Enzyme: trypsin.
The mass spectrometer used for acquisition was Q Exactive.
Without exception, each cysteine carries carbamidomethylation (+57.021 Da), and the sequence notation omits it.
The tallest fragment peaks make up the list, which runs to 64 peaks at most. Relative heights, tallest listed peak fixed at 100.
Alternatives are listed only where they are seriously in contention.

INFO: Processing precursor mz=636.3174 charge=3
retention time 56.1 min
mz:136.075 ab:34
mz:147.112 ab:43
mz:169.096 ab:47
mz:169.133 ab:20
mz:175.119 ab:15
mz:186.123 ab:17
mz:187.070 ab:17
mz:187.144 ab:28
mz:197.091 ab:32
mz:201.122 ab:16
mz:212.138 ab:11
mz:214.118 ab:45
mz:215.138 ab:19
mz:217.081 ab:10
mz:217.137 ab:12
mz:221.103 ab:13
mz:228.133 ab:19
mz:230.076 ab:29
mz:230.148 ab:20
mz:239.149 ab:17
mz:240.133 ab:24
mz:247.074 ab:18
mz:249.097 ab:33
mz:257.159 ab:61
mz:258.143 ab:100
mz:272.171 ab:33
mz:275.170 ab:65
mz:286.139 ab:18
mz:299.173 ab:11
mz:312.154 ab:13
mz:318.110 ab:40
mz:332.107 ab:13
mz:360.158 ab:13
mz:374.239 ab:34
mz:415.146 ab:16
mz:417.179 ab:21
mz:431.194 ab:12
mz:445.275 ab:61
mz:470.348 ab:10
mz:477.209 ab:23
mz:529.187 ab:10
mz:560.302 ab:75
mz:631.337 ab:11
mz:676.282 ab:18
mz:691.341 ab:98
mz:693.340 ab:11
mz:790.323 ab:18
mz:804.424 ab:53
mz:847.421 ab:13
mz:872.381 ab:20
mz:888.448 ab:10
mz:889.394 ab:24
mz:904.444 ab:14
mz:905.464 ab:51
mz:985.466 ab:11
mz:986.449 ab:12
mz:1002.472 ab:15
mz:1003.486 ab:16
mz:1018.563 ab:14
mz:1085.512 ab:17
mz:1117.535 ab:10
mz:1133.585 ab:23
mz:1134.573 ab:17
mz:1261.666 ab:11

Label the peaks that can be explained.
y1 = 147.112; a2 = 186.123; DA internal = 187.070; LT-CO internal = 187.144; b2-NH3 = 197.091; TK-H2O internal = 212.138; b2 = 214.118; LT internal = 215.138; DT internal = 217.081; VQ internal = 228.133; ND internal = 230.076; TK internal = 230.148; MD internal = 247.074; y2-H2O = 257.159; y2-NH3 = 258.143; y2 = 275.170; DAV internal = 286.139; MDA internal = 318.110; DDT internal = 332.107; LMD internal = 360.158; y3 = 374.239; MDAV internal = 417.179; LMDA internal = 431.194; y4 = 445.275; y5 = 560.302; y11^2+ = 631.337; y6 = 691.341; y7 = 804.424; y15^2+ = 847.421; y8-NH3 = 888.448; b8 = 889.394; y16^2+ = 904.444; y8 = 905.464; b9 = 1002.472; y9 = 1018.563; b10-H2O = 1085.512; y10 = 1133.585; y11 = 1261.666

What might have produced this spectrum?
VNDDTTKDLTLMDAVQK
Match probability: 99%
Other possibilities: -

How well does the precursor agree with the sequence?
The m/z should be 636.3191 in theory, so the error is -2.6 ppm.